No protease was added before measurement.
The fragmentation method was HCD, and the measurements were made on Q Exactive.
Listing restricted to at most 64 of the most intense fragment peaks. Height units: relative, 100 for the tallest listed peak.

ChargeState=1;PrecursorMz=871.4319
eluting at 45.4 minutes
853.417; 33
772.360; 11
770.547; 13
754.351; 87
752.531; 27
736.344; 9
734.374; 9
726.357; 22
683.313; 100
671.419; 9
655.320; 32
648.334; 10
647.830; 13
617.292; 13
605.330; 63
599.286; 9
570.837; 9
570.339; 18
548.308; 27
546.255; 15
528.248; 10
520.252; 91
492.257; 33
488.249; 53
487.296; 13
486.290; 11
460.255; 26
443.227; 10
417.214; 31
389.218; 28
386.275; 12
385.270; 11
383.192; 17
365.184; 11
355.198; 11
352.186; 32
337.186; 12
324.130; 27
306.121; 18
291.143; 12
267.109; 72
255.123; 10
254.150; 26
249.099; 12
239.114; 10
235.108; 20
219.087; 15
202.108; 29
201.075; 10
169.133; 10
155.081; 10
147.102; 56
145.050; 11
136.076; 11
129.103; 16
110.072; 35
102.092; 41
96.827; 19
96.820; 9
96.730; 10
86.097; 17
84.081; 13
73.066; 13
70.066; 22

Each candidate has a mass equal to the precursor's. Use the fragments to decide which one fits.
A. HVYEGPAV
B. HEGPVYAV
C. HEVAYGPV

Candidate B. For the b and y ions, the match counts are 3 for A, 9 for B and 4 for C.

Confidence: 99%
Peak labels:
352.186 → y3
548.308 → y5
605.330 → y6
734.374 → y7
267.109 → b2
324.130 → b3
520.252 → b5
683.313 → b6
754.351 → b7
736.344 → b7-H2O
239.114 → a2
492.257 → a5
655.320 → a6
726.357 → a7
853.417 → prec-H2O
155.081 → internal GP
235.108 → internal YA
254.150 → internal GPV
383.192 → internal EGPV
417.214 → internal GPVY
70.066 → Imm-P
110.072 → Imm-H
136.076 → Imm-Y